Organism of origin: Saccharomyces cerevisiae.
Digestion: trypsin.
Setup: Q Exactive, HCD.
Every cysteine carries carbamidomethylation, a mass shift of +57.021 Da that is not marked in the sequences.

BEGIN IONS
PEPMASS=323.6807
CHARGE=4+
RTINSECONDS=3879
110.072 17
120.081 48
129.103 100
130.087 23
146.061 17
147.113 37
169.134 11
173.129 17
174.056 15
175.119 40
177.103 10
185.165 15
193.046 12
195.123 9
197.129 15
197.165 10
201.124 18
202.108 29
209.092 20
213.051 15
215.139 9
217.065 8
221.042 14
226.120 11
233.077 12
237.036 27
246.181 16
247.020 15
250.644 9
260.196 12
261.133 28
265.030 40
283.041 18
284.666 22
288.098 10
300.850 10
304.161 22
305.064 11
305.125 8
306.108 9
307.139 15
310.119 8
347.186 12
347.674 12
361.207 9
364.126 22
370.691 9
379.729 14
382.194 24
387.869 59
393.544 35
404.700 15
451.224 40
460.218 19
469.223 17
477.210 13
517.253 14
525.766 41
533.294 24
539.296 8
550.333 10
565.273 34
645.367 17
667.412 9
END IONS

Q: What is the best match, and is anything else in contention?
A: {"IKLEDKNFER": 0.99}

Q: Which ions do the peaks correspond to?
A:
- imm F, 120.08
- b3-18^2, 169.13
- y1, 175.12
- y3^2, 226.12
- y2, 304.16
- y5^2, 347.19
- y9^3, 393.54
- y6^2, 404.70
- y7-18^2, 460.22
- y7^2, 469.22
- y8-17^2, 517.25
- y8^2, 525.77
- y4, 565.27

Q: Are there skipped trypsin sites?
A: Yes, 2; the enzyme did not cut after K2 and K6.